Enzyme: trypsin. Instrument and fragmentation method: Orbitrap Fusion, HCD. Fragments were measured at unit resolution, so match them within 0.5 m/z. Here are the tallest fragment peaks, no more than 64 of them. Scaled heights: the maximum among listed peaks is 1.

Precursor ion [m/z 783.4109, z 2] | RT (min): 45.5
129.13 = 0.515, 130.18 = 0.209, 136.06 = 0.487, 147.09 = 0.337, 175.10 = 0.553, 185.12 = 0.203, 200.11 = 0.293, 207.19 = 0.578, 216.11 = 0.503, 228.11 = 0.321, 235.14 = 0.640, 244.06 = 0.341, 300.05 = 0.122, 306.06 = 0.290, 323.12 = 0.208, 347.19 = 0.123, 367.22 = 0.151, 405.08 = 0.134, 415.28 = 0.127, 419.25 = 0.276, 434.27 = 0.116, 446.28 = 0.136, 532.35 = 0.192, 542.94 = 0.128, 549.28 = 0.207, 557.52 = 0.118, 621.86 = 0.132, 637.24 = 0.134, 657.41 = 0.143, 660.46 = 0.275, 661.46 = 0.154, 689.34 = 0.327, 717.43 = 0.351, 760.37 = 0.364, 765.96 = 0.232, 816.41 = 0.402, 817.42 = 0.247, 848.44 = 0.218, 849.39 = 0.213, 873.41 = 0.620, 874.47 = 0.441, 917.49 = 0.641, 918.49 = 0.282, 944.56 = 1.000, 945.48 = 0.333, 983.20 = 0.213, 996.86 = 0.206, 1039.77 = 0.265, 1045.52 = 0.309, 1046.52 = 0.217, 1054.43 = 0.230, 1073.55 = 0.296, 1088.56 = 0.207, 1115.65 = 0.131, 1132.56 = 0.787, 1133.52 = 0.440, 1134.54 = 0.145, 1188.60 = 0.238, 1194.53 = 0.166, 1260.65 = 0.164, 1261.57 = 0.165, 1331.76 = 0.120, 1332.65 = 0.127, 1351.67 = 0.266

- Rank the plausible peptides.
    AYAQSQTGVQILMR (near certain, 98%)

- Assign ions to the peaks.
  175.10 (y1); 419.25 (y3); 532.35 (y4); 660.46 (y5); 816.41 (y7); 917.49 (y8); 1045.52 (y9); 1132.56 (y10); 1331.76 (y12); 235.14 (b2); 434.27 (b4); 657.41 (y12-H2O^2); 207.19 (a2); 306.06 (b3 or y2); 1260.65 (y11 or b12); 136.06 (Imm-Y); 661.46 (y5 13C); 817.42 (y7 13C); 918.49 (y8 13C); 1046.52 (y9 13C); 1133.52 (y10 13C)

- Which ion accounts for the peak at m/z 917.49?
  At m/z 917.49 the ion is y8, which denotes the last 8 residues (TGVQILMR), charge 1+.